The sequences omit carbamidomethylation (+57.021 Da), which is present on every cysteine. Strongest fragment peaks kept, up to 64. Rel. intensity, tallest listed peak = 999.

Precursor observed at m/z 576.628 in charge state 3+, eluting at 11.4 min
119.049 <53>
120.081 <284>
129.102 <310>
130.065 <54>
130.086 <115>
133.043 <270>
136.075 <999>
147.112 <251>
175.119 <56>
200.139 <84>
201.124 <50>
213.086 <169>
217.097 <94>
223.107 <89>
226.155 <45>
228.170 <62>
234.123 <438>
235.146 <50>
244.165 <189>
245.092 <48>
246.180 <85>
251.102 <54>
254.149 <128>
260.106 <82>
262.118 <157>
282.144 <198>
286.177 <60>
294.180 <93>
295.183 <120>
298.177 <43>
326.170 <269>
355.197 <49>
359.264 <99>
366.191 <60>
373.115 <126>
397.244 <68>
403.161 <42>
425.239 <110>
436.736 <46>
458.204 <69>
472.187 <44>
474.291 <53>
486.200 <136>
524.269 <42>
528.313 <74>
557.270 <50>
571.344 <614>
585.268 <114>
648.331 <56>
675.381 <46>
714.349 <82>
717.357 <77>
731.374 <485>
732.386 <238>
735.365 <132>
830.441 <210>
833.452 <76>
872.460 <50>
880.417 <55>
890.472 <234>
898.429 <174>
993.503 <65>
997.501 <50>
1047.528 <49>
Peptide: VKEQYSYVCPDIVK (prob. 0.99)
Mods: only the fixed ones
Labelled peaks:
m/z 136.075: Imm-Y
m/z 571.344: y5
m/z 731.374: y6
m/z 129.102: y1-H2O
m/z 133.043: Imm-C(cam)
m/z 326.170: internal PDI
m/z 147.112: y1
m/z 830.441: y7
m/z 898.429: b7
m/z 213.086: internal PD
m/z 486.200: internal CPDI
m/z 735.365: b6
m/z 373.115: internal CPD
m/z 130.086: y1-NH3
m/z 425.239: internal PDIV
m/z 359.264: y3
m/z 223.107: internal YS-CO
m/z 246.180: y2
m/z 714.349: y6-NH3
m/z 260.106: internal VC
m/z 717.357: b6-H2O
m/z 993.503: y8
m/z 228.170: b2
m/z 366.191: y6(2+)
m/z 286.177: y5(2+)
m/z 648.331: b5
m/z 880.417: b7-H2O
m/z 251.102: internal YS
m/z 474.291: y4
m/z 997.501: b8
m/z 472.187: internal VCPD

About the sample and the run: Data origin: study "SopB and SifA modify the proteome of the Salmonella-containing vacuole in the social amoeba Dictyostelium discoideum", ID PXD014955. Species listed for the study: Dictyostelium discoideum and Salmonella enterica subsp. enterica serovar Typhimurium str. 14028S. Recorded for this sample: fraction: gel slice 6. Protease used: trypsin. The measurements used Q Exactive as the mass spectrometer and HCD for fragmentation.